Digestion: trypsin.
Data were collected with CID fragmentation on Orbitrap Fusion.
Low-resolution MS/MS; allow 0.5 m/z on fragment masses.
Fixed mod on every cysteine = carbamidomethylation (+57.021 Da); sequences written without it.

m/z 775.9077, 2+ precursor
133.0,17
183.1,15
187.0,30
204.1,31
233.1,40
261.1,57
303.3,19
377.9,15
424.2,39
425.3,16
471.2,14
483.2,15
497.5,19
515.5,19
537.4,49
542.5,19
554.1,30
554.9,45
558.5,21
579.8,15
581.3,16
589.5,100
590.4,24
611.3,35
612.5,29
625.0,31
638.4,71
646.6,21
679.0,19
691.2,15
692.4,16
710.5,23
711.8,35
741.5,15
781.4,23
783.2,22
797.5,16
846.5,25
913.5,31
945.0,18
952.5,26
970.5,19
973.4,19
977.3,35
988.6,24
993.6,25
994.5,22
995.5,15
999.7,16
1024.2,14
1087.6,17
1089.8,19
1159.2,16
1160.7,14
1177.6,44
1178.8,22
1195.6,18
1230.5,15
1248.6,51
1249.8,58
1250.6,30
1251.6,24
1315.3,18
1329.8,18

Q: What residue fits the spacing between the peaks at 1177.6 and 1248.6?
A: The spacing of 71.0 matches alanine (A), whose residue mass is 71.0.

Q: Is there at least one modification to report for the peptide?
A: No modification to report.

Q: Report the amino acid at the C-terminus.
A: Asparagine, i.e. N.

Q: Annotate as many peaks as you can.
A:
638.4,b5
261.1,b2
1248.6,b11
537.4,b4
1177.6,b10
233.1,a2
424.2,b3
204.1,y2
913.5,y9
993.6,b8
846.5,b7-18
1178.8,b10 isotope
558.5,y6
303.3,y3
1329.8,b12-18
133.0,y1
425.3,b3 isotope

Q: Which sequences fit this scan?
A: FIYITPEELAAVAN
Confidence in the match: firm
Not ruled out: none close

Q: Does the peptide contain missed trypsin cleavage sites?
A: No site was missed.